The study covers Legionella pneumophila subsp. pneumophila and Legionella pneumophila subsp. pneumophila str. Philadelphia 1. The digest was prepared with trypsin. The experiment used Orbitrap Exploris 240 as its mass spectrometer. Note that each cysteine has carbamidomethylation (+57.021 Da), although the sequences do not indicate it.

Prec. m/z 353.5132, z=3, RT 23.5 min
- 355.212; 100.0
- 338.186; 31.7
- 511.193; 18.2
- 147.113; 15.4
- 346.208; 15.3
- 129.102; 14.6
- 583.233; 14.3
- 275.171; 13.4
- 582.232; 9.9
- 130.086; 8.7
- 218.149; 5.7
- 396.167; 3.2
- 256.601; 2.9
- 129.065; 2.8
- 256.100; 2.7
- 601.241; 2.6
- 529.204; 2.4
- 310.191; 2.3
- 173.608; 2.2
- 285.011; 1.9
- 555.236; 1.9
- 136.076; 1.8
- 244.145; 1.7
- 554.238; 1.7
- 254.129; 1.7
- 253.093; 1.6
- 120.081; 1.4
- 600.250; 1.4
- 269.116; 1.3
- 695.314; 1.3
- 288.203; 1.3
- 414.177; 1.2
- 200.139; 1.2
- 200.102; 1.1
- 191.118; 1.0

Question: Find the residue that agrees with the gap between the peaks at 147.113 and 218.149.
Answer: Observed 71.036, residue mass 71.037, matched to alanine (A).

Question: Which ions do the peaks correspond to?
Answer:
| m/z | ion |
|---|---|
| 147.113 | y1 +K |
| 218.149 | y2 +A |
| 275.171 | y3 +G |
| 346.208 | y4 +A |
| 173.608 | y4^2 |
| 414.177 | b3 +EFH |
| 529.204 | b4 +D |
| 129.102 | y1-H2O |
| 130.086 | y1-NH3 |
| 200.139 | y2-H2O |
| 396.167 | b3-H2O |
| 511.193 | b4-H2O |
| 256.100 | b4-H2O^2 |
| 582.232 | b5-H2O |
| 695.314 | b6-H2O |
| 200.102 | internal AGA |
| 120.081 | immonium F |

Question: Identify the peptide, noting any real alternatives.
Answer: EFHDALAGAK (prob. 99%)

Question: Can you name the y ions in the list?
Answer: y1, y2, y3 and y4.

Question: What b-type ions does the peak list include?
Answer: b3 and b4.

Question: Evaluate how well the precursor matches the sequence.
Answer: Taking 353.5137 as the calculated m/z, the error equals -1.4 ppm.

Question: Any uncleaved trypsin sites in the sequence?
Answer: No, none.